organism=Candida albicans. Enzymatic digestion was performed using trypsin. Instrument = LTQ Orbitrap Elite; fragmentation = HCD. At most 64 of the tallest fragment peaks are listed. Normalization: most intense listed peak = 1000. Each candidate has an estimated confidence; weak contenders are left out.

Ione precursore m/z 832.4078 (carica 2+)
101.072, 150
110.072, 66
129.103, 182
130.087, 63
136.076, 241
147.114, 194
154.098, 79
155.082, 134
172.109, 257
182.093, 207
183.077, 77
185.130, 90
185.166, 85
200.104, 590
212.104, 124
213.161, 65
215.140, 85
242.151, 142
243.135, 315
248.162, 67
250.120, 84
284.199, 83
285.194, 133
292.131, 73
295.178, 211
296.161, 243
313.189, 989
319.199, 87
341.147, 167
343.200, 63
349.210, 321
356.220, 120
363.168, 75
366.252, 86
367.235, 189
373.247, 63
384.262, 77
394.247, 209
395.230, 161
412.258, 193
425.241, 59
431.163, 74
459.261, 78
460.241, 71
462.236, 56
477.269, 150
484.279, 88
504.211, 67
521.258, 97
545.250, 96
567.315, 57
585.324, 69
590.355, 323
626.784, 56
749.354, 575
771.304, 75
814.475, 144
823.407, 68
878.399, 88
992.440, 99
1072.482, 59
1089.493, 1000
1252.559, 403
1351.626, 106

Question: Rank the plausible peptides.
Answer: {"QALVYPNEPMSDTAK": "high"}

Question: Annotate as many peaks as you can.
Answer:
101.072 a1
129.103 y1-18
130.087 y1-17
136.076 imm Y
147.114 y1
172.109 a2
182.093 b2-18
183.077 b2-17
185.130 int(AL)
185.166 int(LV-28)
200.104 b2
212.104 int(PN)
213.161 int(LV)
284.199 int(ALV)
285.194 a3
295.178 b3-18
296.161 b3-17
313.189 b3
319.199 y3
341.147 int(PNE)
384.262 a4
394.247 b4-18
395.230 b4-17
412.258 b4
431.163 int(PMSD)
504.211 int(YPNE)
521.258 y5
545.250 y10^2
626.784 y11^2
749.354 y7
823.407 precursor-18^2
878.399 y8
992.440 y9
1089.493 y10
1252.559 y11
1351.626 y12